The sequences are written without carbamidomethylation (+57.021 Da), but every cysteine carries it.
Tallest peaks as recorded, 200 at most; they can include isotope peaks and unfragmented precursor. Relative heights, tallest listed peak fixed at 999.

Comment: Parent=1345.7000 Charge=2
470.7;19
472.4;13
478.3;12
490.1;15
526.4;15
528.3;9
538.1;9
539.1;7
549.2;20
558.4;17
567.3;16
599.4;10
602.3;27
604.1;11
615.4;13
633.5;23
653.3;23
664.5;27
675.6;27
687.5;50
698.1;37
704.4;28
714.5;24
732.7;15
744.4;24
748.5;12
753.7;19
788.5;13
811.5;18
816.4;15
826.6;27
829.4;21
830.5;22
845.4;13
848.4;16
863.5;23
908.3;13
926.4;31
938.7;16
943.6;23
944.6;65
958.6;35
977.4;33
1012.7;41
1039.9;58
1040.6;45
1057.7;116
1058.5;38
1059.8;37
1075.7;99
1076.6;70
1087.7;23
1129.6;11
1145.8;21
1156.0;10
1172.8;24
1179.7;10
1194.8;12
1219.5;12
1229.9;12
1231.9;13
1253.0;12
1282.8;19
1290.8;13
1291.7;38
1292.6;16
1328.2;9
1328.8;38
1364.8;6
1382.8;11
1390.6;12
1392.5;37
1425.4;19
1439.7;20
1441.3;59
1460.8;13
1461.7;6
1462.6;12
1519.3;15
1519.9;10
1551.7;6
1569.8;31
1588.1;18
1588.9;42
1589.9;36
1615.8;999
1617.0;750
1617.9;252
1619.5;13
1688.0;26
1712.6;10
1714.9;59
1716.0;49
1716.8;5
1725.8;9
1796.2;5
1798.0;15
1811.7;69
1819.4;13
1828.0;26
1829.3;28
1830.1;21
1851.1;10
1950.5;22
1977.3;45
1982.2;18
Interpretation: LDDGTTLFLVPPSDFLT[+27.9949]DVLQVTR
Estimated confidence: 25%
Other candidates: LDDGTTLFLVPPS[+27.9949]DFLTDVLQVTR, 10%
Too few site-determining ions to place the modification firmly.
Measured neutral mass: 2689.385 Da
Ions assigned, assuming the first: 830.5 = y7; 863.5 = b8; 958.6 = b9-H2O; 1057.7 = b10-H2O; 1058.5 = b10-H2O iso1; 1075.7 = b10; 1076.6 = b10 iso1; 1145.8 = y20²⁺; 1172.8 = b11; 1328.8 = a13; 1615.8 = y14; 1617.0 = y14 iso1; 1714.9 = y15; 1716.0 = y15 iso1; 1828.0 = y16

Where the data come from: The sample was taken from Arabidopsis thaliana. Proteolytic enzyme: trypsin. Instrument | LTQ Orbitrap Velos. Fragments were measured at unit resolution, so match them within 0.5 m/z.